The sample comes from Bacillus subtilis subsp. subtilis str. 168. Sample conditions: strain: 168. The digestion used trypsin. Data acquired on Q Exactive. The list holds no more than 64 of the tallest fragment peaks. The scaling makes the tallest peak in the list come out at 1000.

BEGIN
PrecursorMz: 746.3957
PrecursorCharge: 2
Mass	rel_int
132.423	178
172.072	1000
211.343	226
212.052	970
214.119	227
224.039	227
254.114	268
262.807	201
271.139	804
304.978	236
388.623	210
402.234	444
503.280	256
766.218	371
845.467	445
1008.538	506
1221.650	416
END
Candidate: NGVNVYGSVVTGPTK, probability 90%
Theoretical neutral mass: 1490.7729 Da
Matched intensity: 63%
Bond coverage: 6 of 14
Protein: Probable anti-sigma-M factor YhdL (yhdL, O07581)
Protein positions: 320-334
Organism: Bacillus subtilis
Measured neutral mass: 1490.777 Da
Order not shown by the fragments: N1-G2, N4-V5, G7-V10, G12-K15
Ion assignments: [(172.072, "b2"), (214.119, "internal-VN"), (254.114, "b3-NH3"), (271.139, "b3"), (402.234, "y4"), (503.280, "y5"), (845.467, "y9"), (1008.538, "y10"), (1221.650, "y12")]